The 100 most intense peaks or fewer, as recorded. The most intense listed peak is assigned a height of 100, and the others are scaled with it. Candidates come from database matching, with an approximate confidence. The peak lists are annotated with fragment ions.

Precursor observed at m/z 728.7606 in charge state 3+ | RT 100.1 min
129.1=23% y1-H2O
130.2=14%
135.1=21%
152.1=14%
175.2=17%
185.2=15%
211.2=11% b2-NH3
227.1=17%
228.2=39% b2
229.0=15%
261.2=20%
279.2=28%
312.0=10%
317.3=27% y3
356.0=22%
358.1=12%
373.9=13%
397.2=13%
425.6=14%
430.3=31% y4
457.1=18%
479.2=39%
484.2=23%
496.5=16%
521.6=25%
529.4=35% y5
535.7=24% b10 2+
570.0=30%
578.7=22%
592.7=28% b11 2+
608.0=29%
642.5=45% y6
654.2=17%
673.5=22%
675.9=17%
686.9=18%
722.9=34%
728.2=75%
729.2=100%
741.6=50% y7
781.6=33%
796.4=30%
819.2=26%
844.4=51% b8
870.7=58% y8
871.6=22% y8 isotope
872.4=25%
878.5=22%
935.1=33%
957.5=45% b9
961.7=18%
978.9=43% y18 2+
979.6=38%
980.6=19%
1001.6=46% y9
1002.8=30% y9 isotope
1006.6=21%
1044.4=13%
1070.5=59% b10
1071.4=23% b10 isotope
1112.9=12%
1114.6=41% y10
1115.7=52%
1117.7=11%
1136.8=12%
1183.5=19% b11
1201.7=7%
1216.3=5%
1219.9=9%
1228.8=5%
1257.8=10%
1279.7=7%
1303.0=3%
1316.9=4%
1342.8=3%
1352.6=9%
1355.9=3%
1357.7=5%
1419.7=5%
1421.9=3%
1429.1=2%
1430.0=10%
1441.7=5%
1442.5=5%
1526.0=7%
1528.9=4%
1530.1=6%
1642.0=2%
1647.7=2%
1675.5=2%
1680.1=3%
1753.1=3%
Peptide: VQAQSSKDILLMEVLVLAVK
Confidence: firm, 99%
PTMs: none; Share of listed intensity explained: 38%; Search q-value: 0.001; Precursor neutral mass: 2183.260 Da

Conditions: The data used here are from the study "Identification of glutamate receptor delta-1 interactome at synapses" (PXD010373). The sample material stems from Mus musculus. For digestion, trypsin was used. Fragmentation: HCD; instrument: Orbitrap Fusion Lumos. Fragment tolerance: 0.5 m/z.